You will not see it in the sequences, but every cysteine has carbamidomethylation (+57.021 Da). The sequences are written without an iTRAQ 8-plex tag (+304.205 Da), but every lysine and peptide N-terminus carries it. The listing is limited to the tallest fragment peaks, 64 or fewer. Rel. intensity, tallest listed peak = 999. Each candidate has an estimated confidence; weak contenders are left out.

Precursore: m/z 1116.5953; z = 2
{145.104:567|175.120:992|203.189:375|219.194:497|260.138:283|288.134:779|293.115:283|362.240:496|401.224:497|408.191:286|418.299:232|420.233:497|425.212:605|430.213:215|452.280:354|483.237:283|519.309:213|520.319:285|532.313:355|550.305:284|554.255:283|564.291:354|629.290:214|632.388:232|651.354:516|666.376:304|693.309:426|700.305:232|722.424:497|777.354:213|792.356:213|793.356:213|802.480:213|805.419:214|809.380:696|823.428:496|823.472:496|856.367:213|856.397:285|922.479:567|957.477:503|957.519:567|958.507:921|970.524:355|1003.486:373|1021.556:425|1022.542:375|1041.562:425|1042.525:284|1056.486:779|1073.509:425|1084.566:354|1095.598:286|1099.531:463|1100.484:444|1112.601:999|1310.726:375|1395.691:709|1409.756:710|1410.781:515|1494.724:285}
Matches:
#1 GSTTATFAAVVLYVENER [very strong]
Modifications: only the fixed ones
Elemental formula: C92[13C]7H158N25[15N]O32
Theoretical neutral mass: 2231.1741 Da
Taxon: Felis catus
Peak annotations:
{145.104:567 none|175.120:992 y1|203.189:375 none|219.194:497 none|260.138:283 none|288.134:779 none|293.115:283 none|362.240:496 b1|401.224:497 none|408.191:286 none|418.299:232 none|420.233:497 none|425.212:605 none|430.213:215 none|452.280:354 none|483.237:283 none|519.309:213 none|520.319:285 none|532.313:355 b3-H2O|550.305:284 b3|554.255:283 none|564.291:354 none|629.290:214 y5-NH3|632.388:232 none|651.354:516 b4|666.376:304 none|693.309:426 none|700.305:232 none|722.424:497 none|777.354:213 none|792.356:213 y6-NH3|793.356:213 y6-NH3 M+1|802.480:213 none|805.419:214 none|809.380:696 y6|823.428:496 none|823.472:496 none|856.367:213 none|856.397:285 none|922.479:567 y7|957.477:503 none|957.519:567 none|958.507:921 none|970.524:355 b7|1003.486:373 none|1021.556:425 y8|1022.542:375 none|1041.562:425 b8|1042.525:284 none|1056.486:779 none|1073.509:425 none|1084.566:354 none|1095.598:286 none|1099.531:463 none|1100.484:444 none|1112.601:999 b9|1310.726:375 b11|1395.691:709 none|1409.756:710 y12|1410.781:515 none|1494.724:285 none}

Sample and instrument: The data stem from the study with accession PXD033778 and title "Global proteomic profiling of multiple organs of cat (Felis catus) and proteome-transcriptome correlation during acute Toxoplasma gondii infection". The analysed material came from Felis catus. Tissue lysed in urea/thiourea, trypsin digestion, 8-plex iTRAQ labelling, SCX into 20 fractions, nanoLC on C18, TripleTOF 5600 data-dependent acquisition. The sample: time: 7 days post-infection. The peptides come from proteins digested with trypsin. Spectrometer: TripleTOF 5600.